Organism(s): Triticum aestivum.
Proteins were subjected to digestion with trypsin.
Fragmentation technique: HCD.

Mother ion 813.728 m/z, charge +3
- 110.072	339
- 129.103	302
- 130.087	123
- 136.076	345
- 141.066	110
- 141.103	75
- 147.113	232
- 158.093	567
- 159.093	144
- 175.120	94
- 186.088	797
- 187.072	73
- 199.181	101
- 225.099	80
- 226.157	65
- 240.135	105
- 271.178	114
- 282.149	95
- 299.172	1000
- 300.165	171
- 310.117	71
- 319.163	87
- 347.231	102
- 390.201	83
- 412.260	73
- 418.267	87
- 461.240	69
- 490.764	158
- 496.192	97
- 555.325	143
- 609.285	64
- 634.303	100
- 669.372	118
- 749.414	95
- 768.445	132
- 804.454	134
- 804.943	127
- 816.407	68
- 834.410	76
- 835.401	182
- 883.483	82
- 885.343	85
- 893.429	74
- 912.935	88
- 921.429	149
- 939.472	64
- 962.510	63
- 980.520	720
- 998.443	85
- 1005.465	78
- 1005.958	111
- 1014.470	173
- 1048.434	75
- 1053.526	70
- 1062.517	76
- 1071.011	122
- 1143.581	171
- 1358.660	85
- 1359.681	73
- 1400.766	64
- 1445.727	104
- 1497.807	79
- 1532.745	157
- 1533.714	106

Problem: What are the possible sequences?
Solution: NAIIWGN(deam)HSSSQYPDVNHATVK - 95%

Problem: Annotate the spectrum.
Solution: b3 299.17, b2 186.09, y9 980.52, a2 158.09, immonium Y 136.08, immonium H 110.07, y1-H2O 129.10, y1 147.11, y15++ 835.40, y18++ 1014.47, y10 1143.58, y9++ 490.76, y14 1532.75, y17++ 921.43, immonium W 159.09, y5 555.33, y7 768.45, y1-NH3 130.09, y19++ 1071.01, y6 669.37, a3 271.18, y18-NH3++ 1005.96, y13 1445.73, y3 347.23, b3-NH3 282.15, y4 418.27, y12 1358.66, int HS 225.10, y18-H2O++ 1005.47, b4 412.26, int GN(deam)H 310.12, y9-H2O 962.51

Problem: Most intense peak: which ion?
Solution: m/z 299.172 = b3; the first 3 residues (NAI), charge 1+.

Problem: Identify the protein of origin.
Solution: Malate dehydrogenase (CFC21_006430, A0A9R1DBY9), residues 182 to 203; the same sequence is also encoded elsewhere (other genes: 4).